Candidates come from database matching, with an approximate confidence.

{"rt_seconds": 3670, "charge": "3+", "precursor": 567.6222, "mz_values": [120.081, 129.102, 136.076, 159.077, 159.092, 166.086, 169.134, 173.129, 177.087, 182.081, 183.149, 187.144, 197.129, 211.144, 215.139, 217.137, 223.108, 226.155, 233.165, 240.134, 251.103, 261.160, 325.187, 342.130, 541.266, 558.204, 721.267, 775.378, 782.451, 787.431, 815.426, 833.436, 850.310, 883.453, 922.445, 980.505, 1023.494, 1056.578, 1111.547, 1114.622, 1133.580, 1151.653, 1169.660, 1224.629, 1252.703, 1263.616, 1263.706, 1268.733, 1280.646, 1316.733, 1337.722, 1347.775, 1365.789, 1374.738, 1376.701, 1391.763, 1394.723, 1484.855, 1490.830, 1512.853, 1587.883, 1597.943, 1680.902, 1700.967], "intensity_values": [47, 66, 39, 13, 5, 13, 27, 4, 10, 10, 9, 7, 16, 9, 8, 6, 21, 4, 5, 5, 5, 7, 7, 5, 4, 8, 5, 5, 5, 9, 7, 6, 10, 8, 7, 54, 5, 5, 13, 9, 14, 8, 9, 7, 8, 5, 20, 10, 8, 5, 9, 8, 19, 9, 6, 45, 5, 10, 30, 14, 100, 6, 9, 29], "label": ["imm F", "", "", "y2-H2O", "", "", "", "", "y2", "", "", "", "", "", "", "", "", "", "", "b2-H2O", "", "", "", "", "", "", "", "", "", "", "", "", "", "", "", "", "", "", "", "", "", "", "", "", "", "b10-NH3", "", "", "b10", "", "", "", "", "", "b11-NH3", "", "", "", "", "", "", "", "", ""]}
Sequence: KEMFKINQFNLMAS (confidence 0.60)

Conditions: Organisms in this study: Homo sapiens and Human immunodeficiency virus 1. Experimental condition: strain: CD4.221-C*12:02; material: B lymphoblastoid cells; treatment: HIV-1 NL4-3 PolV472A infection; genotype: virus Pol V472A mutant; time: 3 days post infection; extract: HLA class I peptides (W6/32 immunoprecipitation); fraction: even fraction pool. The peptides were analyzed without enzymatic digestion. Data were collected on Q Exactive HF.